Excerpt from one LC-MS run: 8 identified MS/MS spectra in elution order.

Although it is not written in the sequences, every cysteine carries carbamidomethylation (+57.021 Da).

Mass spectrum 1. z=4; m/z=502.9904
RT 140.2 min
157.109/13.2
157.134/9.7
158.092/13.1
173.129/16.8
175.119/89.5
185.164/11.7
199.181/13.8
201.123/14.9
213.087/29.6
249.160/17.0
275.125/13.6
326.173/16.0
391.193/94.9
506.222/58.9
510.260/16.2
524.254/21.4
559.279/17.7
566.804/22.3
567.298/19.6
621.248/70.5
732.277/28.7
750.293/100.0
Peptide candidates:
- RGGCKPDLYLVEDDSER (confidence 90%)
Explained intensity: 78%
Ion assignments:
157.109/13.2 y1-H2O
157.134/9.7 unassigned
158.092/13.1 y1-NH3
173.129/16.8 unassigned
175.119/89.5 y1
185.164/11.7 unassigned
199.181/13.8 unassigned
201.123/14.9 unassigned
213.087/29.6 int PD
249.160/17.0 unassigned
275.125/13.6 unassigned
326.173/16.0 int PDL
391.193/94.9 y3
506.222/58.9 y4
510.260/16.2 unassigned
524.254/21.4 b9 2+
559.279/17.7 b5
566.804/22.3 unassigned
567.298/19.6 unassigned
621.248/70.5 y5
732.277/28.7 y6-H2O
750.293/100.0 y6

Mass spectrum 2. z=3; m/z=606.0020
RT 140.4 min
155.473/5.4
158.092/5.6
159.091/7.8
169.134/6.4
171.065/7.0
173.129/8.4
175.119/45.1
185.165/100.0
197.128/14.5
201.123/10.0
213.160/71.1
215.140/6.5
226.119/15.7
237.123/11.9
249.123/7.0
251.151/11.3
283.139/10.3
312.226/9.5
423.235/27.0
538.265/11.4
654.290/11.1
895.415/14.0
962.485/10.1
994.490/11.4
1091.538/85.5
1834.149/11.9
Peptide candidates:
- LVVLGDKPVIEDDTFR (confidence 99%)
Explained intensity: 76%
Ion assignments:
155.473/5.4 unassigned
158.092/5.6 y1-NH3
159.091/7.8 unassigned
169.134/6.4 int PV-CO
171.065/7.0 unassigned
173.129/8.4 unassigned
175.119/45.1 y1
185.165/100.0 a2
197.128/14.5 int PV
201.123/10.0 unassigned
213.160/71.1 b2
215.140/6.5 unassigned
226.119/15.7 unassigned
237.123/11.9 unassigned
249.123/7.0 int TF
251.151/11.3 unassigned
283.139/10.3 unassigned
312.226/9.5 b3
423.235/27.0 y3
538.265/11.4 y4
654.290/11.1 unassigned
895.415/14.0 y7
962.485/10.1 unassigned
994.490/11.4 y8
1091.538/85.5 y9
1834.149/11.9 unassigned

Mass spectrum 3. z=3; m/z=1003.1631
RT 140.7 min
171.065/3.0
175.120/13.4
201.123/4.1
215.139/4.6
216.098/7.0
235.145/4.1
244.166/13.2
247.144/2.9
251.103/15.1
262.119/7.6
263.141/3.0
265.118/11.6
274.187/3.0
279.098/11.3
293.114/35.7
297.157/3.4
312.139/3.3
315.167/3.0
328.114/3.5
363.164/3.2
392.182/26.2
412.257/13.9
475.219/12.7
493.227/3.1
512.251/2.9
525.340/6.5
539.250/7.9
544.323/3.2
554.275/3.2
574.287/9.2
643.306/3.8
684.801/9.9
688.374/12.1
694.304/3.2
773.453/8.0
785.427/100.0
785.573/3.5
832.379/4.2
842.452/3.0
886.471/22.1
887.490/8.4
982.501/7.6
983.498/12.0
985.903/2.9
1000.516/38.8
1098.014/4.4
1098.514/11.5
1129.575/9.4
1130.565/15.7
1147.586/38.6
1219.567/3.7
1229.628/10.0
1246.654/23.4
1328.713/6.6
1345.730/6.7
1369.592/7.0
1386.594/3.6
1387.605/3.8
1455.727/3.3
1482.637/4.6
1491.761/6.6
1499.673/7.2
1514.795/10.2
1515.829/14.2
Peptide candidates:
- YEVFTNNGM(+15.99)LNSLYVVFNTPGSGNVVR (confidence 99%)
Explained intensity: 68%
Ion assignments:
171.065/3.0 unassigned
175.120/13.4 y1
201.123/4.1 int SL
215.139/4.6 unassigned
216.098/7.0 int TN
235.145/4.1 int YV-CO
244.166/13.2 unassigned
247.144/2.9 int VF
251.103/15.1 unassigned
262.119/7.6 int FN
263.141/3.0 int YV
265.118/11.6 a2
274.187/3.0 y2
279.098/11.3 unassigned
293.114/35.7 b2
297.157/3.4 int LNS-H2O
312.139/3.3 unassigned
315.167/3.0 int LNS
328.114/3.5 unassigned
363.164/3.2 int FTN
392.182/26.2 b3
412.257/13.9 unassigned
475.219/12.7 unassigned
493.227/3.1 unassigned
512.251/2.9 unassigned
525.340/6.5 unassigned
539.250/7.9 b4
544.323/3.2 y5
554.275/3.2 unassigned
574.287/9.2 unassigned
643.306/3.8 unassigned
684.801/9.9 unassigned
688.374/12.1 y7
694.304/3.2 unassigned
773.453/8.0 unassigned
785.427/100.0 y8
785.573/3.5 unassigned
832.379/4.2 unassigned
842.452/3.0 unassigned
886.471/22.1 y9
887.490/8.4 unassigned
982.501/7.6 y10-H2O
983.498/12.0 y10-NH3
985.903/2.9 unassigned
1000.516/38.8 y10
1098.014/4.4 unassigned
1098.514/11.5 unassigned
1129.575/9.4 y11-H2O
1130.565/15.7 y11-NH3
1147.586/38.6 y11
1219.567/3.7 unassigned
1229.628/10.0 y12-NH3
1246.654/23.4 y12
1328.713/6.6 unassigned
1345.730/6.7 y13
1369.592/7.0 unassigned
1386.594/3.6 b12
1387.605/3.8 b12 M+1
1455.727/3.3 unassigned
1482.637/4.6 unassigned
1491.761/6.6 y14-NH3
1499.673/7.2 b13
1514.795/10.2 unassigned
1515.829/14.2 unassigned

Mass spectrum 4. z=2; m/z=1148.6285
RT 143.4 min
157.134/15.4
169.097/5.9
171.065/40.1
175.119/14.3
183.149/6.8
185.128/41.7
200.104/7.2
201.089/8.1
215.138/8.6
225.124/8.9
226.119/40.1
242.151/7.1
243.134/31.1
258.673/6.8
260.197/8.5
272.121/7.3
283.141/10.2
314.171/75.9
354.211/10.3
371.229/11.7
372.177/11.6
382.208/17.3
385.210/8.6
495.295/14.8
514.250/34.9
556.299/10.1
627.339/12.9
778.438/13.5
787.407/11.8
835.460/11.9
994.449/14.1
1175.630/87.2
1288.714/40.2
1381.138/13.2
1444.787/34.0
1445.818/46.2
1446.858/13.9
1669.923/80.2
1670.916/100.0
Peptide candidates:
- AIEIEAPQGVLPNSVFEIEIK (confidence 90%)
Explained intensity: 71%
Ion assignments:
157.134/15.4 a2
169.097/5.9 int AP
171.065/40.1 unassigned
175.119/14.3 unassigned
183.149/6.8 unassigned
185.128/41.7 b2
200.104/7.2 unassigned
201.089/8.1 int EA
215.138/8.6 int IE-CO
225.124/8.9 int IE-H2O
226.119/40.1 int PQ
242.151/7.1 unassigned
243.134/31.1 int IE
258.673/6.8 unassigned
260.197/8.5 y2
272.121/7.3 unassigned
283.141/10.2 int PQG
314.171/75.9 b3
354.211/10.3 unassigned
371.229/11.7 y3-H2O
372.177/11.6 int EIE
382.208/17.3 int PQGV
385.210/8.6 unassigned
495.295/14.8 int PQGVL
514.250/34.9 unassigned
556.299/10.1 b5
627.339/12.9 b6
778.438/13.5 y6
787.407/11.8 unassigned
835.460/11.9 y15 2+
994.449/14.1 unassigned
1175.630/87.2 y10
1288.714/40.2 y11
1381.138/13.2 unassigned
1444.787/34.0 unassigned
1445.818/46.2 unassigned
1446.858/13.9 unassigned
1669.923/80.2 y15
1670.916/100.0 y15 M+1

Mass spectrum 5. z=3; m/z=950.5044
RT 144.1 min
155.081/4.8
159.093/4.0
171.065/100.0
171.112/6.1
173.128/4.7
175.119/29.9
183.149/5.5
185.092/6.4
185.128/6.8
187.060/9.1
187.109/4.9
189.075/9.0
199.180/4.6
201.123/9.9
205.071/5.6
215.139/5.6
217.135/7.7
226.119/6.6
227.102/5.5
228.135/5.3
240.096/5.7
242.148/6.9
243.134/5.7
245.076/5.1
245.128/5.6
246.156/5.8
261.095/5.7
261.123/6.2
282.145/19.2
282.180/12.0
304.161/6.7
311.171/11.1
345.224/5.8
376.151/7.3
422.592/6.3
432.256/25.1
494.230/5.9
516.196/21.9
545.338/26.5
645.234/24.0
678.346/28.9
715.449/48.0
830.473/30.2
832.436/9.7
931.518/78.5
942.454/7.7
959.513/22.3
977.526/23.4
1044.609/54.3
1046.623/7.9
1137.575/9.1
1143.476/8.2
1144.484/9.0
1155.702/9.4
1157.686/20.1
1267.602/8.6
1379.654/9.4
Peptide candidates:
- LSVPPSPDALPTSDDEAIITDGILSVAR (confidence 90%)
Explained intensity: 59%
Ion assignments:
155.081/4.8 unassigned
159.093/4.0 unassigned
171.065/100.0 unassigned
171.112/6.1 int GI
173.128/4.7 a2
175.119/29.9 y1
183.149/5.5 unassigned
185.092/6.4 int PS
185.128/6.8 int AL
187.060/9.1 unassigned
187.109/4.9 int SV
189.075/9.0 unassigned
199.180/4.6 unassigned
201.123/9.9 b2
205.071/5.6 unassigned
215.139/5.6 int IT
217.135/7.7 unassigned
226.119/6.6 unassigned
227.102/5.5 unassigned
228.135/5.3 unassigned
240.096/5.7 unassigned
242.148/6.9 unassigned
243.134/5.7 unassigned
245.076/5.1 int DE
245.128/5.6 unassigned
246.156/5.8 y2
261.095/5.7 unassigned
261.123/6.2 unassigned
282.145/19.2 int PPS
282.180/12.0 b3-H2O
304.161/6.7 unassigned
311.171/11.1 unassigned
345.224/5.8 y3
376.151/7.3 unassigned
422.592/6.3 unassigned
432.256/25.1 y4
494.230/5.9 unassigned
516.196/21.9 int PTSDD
545.338/26.5 y5
645.234/24.0 int PTSDDE
678.346/28.9 unassigned
715.449/48.0 y7
830.473/30.2 y8
832.436/9.7 unassigned
931.518/78.5 y9
942.454/7.7 unassigned
959.513/22.3 b10-H2O
977.526/23.4 b10
1044.609/54.3 y10
1046.623/7.9 unassigned
1137.575/9.1 unassigned
1143.476/8.2 unassigned
1144.484/9.0 unassigned
1155.702/9.4 unassigned
1157.686/20.1 y11
1267.602/8.6 unassigned
1379.654/9.4 unassigned

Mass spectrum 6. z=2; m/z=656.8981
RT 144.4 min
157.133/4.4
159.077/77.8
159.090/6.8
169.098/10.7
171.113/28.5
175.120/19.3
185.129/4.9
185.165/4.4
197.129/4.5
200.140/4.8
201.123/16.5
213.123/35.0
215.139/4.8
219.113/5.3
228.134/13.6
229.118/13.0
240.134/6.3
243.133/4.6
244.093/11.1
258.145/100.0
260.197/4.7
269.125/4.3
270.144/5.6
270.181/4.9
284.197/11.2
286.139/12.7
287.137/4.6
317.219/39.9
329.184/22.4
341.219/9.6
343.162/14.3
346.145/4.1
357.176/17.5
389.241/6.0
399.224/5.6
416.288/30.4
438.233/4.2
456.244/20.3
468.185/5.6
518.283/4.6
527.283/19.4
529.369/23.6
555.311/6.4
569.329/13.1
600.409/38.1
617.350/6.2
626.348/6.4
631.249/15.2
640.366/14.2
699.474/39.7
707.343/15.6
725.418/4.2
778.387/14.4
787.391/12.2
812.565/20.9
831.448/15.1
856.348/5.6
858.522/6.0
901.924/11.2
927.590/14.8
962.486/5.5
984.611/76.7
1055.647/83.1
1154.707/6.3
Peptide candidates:
- SAVAGDIVALVGLK (confidence 99%)
Explained intensity: 70%
Ion assignments:
157.133/4.4 int AL-CO
159.077/77.8 b2
159.090/6.8 unassigned
169.098/10.7 unassigned
171.113/28.5 int AV
175.120/19.3 unassigned
185.129/4.9 int AL
185.165/4.4 unassigned
197.129/4.5 unassigned
200.140/4.8 unassigned
201.123/16.5 int DI-CO
213.123/35.0 unassigned
215.139/4.8 unassigned
219.113/5.3 unassigned
228.134/13.6 int VAG
229.118/13.0 int DI
240.134/6.3 b3-H2O
243.133/4.6 unassigned
244.093/11.1 int AGD
258.145/100.0 b3
260.197/4.7 y2
269.125/4.3 unassigned
270.144/5.6 unassigned
270.181/4.9 int LVG
284.197/11.2 int IVA
286.139/12.7 int GDI
287.137/4.6 unassigned
317.219/39.9 y3
329.184/22.4 b4
341.219/9.6 int ALVG
343.162/14.3 int VAGD
346.145/4.1 unassigned
357.176/17.5 int AGDI
389.241/6.0 unassigned
399.224/5.6 int DIVA
416.288/30.4 y4
438.233/4.2 unassigned
456.244/20.3 unassigned
468.185/5.6 unassigned
518.283/4.6 unassigned
527.283/19.4 unassigned
529.369/23.6 y5
555.311/6.4 unassigned
569.329/13.1 unassigned
600.409/38.1 y6
617.350/6.2 unassigned
626.348/6.4 unassigned
631.249/15.2 unassigned
640.366/14.2 unassigned
699.474/39.7 y7
707.343/15.6 unassigned
725.418/4.2 unassigned
778.387/14.4 unassigned
787.391/12.2 unassigned
812.565/20.9 y8
831.448/15.1 unassigned
856.348/5.6 unassigned
858.522/6.0 unassigned
901.924/11.2 unassigned
927.590/14.8 y9
962.486/5.5 unassigned
984.611/76.7 y10
1055.647/83.1 y11
1154.707/6.3 y12
Looks chimeric with: TDHNYPAGFMDVVELEK (3+, m/z 655.64): 389.241 [y3] | 468.185 [b4] | 518.283 [y4] | 617.350 [y5] | 631.249 [b5] | 831.448 [y7] | 962.486 [y8]

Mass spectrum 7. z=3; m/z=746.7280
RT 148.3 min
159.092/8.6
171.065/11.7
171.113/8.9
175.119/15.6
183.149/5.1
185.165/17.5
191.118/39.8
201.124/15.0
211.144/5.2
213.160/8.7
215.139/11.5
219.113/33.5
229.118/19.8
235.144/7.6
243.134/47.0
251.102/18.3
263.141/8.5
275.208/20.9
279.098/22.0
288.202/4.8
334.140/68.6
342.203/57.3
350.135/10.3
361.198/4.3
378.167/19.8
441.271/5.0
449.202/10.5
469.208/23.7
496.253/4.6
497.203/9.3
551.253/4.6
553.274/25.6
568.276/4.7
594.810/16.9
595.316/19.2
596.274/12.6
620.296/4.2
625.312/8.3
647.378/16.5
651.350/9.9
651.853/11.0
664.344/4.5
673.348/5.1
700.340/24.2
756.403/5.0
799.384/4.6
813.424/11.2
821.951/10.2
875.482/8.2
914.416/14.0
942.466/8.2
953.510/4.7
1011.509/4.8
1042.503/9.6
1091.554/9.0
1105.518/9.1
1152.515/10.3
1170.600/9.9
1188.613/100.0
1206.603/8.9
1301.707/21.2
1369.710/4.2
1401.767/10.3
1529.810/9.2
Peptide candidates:
- FADYVIEVLPTDLDKEDKK (confidence 90%)
Explained intensity: 76%
Ion assignments:
159.092/8.6 unassigned
171.065/11.7 unassigned
171.113/8.9 unassigned
175.119/15.6 unassigned
183.149/5.1 int LP-CO
185.165/17.5 int VI-CO
191.118/39.8 a2
201.124/15.0 int EV-CO
211.144/5.2 int LP
213.160/8.7 int VI
215.139/11.5 int IE-CO
219.113/33.5 b2
229.118/19.8 int EV
235.144/7.6 int YV-CO
243.134/47.0 int IE
251.102/18.3 int DY-CO
263.141/8.5 int YV
275.208/20.9 y2
279.098/22.0 int DY
288.202/4.8 unassigned
334.140/68.6 b3
342.203/57.3 int VIE
350.135/10.3 int ADY
361.198/4.3 unassigned
378.167/19.8 int DYV
441.271/5.0 int VIEV
449.202/10.5 int ADYV
469.208/23.7 a4
496.253/4.6 unassigned
497.203/9.3 b4
551.253/4.6 unassigned
553.274/25.6 unassigned
568.276/4.7 a5
594.810/16.9 y10 2+
595.316/19.2 y10 2+ M+1
596.274/12.6 b5
620.296/4.2 unassigned
625.312/8.3 unassigned
647.378/16.5 y5
651.350/9.9 y11 2+
651.853/11.0 y11 2+ M+1
664.344/4.5 unassigned
673.348/5.1 unassigned
700.340/24.2 unassigned
756.403/5.0 y13-H2O 2+
799.384/4.6 unassigned
813.424/11.2 unassigned
821.951/10.2 y14 2+
875.482/8.2 y7
914.416/14.0 unassigned
942.466/8.2 unassigned
953.510/4.7 unassigned
1011.509/4.8 unassigned
1042.503/9.6 unassigned
1091.554/9.0 y9
1105.518/9.1 unassigned
1152.515/10.3 unassigned
1170.600/9.9 y10-H2O
1188.613/100.0 y10
1206.603/8.9 unassigned
1301.707/21.2 y11
1369.710/4.2 unassigned
1401.767/10.3 unassigned
1529.810/9.2 y13

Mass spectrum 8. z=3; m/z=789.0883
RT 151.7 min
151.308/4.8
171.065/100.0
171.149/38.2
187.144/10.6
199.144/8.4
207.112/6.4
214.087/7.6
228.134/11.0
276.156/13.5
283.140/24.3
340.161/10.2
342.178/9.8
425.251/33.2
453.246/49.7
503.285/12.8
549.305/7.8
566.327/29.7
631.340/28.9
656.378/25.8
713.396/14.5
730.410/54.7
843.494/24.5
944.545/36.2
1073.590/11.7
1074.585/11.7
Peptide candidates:
- VVPGQGIIFM(+15.99)SFETIVQNLEK (confidence 90%)
Explained intensity: 64%
Ion assignments:
151.308/4.8 unassigned
171.065/100.0 unassigned
171.149/38.2 a2
187.144/10.6 unassigned
199.144/8.4 b2
207.112/6.4 unassigned
214.087/7.6 unassigned
228.134/11.0 int VQ
276.156/13.5 y2
283.140/24.3 int PGQ
340.161/10.2 int PGQG
342.178/9.8 int VQN
425.251/33.2 unassigned
453.246/49.7 int PGQGI
503.285/12.8 y4
549.305/7.8 unassigned
566.327/29.7 int PGQGII
631.340/28.9 y5
656.378/25.8 unassigned
713.396/14.5 unassigned
730.410/54.7 y6
843.494/24.5 y7
944.545/36.2 y8
1073.590/11.7 y9
1074.585/11.7 y9 M+1

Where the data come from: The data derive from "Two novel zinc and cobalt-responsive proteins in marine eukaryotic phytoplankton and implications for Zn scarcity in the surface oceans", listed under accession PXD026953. Sample conditions: organism: Thalassiosira pseudonana; strain: CCMP1335; material: whole cells; treatment: cobalt added (no zinc); time: log phase; medium: EDTA-buffered trace metal seawater medium. The enzyme used for digestion was trypsin. Mass spectrometer: Q Exactive.